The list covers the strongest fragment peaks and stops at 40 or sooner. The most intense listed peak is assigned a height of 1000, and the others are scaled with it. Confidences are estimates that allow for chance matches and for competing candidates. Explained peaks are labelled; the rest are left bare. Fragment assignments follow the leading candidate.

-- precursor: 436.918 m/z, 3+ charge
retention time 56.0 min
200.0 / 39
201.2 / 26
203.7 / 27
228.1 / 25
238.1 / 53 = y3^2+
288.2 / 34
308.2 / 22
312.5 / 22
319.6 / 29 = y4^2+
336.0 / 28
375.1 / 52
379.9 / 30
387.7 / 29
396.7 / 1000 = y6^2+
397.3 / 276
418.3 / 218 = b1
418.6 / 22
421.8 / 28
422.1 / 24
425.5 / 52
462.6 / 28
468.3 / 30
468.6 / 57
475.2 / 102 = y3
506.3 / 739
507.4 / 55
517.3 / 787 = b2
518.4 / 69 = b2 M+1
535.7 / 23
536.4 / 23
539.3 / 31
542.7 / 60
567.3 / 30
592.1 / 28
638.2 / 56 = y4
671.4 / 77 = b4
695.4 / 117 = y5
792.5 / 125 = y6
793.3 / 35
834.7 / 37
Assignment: [TMTpro]-IVPGYYHR (confidence 99%)
Elemental formula: C56[13C]7H94N14[15N]2O14
Monoisotopic mass: 1307.7311 Da
Matched intensity: 58%
Bonds covered: 5 of 7
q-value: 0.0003
Organism: Streptomyces formicae
Precursor neutral mass: 1307.732 Da
Residues the ladder does not order: Y6-R8

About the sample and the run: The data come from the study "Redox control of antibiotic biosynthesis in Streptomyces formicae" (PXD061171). Derived from Streptomyces formicae. Sample details: material: whole-cell biomass; medium: SFM agar; time: 5 days growth. Digestion of the proteins employed trypsin. For these measurements the instrument was Orbitrap Eclipse and fragmentation was done by CID. Fragment m/z values are accurate only to about 0.5.